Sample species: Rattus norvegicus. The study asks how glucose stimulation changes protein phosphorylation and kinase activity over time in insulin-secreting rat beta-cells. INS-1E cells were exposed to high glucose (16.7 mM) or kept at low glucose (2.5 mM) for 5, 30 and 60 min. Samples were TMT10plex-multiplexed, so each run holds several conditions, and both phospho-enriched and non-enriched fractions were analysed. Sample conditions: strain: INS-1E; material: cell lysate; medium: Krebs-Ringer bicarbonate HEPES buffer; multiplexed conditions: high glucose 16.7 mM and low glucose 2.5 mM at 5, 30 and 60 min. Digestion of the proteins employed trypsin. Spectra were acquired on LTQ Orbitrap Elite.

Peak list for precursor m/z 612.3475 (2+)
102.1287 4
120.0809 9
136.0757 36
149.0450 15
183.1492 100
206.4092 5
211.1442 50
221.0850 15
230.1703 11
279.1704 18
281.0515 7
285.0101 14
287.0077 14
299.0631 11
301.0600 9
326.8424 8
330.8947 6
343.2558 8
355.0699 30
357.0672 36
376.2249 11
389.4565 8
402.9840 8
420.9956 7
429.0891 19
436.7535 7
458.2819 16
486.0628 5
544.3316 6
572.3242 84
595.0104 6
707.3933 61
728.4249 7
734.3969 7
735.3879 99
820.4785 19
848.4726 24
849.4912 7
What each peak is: 279.1704 y2 +IF | 376.2249 y3 +P | 343.2558 b1 +[TMT6plex]-I | 458.2819 b2 +D | 572.3242 b3 +N | 735.3879 b4 +Y | 848.4726 b5 +I | 544.3316 a3 | 707.3933 a4 | 820.4785 a5 | 120.0809 imm. F | 136.0757 imm. Y | 230.1703 whole tag
ID: [TMT6plex]-IDNYIPIF, 99%
Modifications: a TMT 6/10/11-plex tag on the N-terminus | Chemical formula: C57[13C]4H91N10[15N]O15 | Calculated monoisotopic mass: 1222.6801 Da | Precursor error: +0.3 ppm | Backbone bonds with an ion: 6 of 7 | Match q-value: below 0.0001 | Observed mass: 1222.680 Da | Stretches of unproven order: I7-F8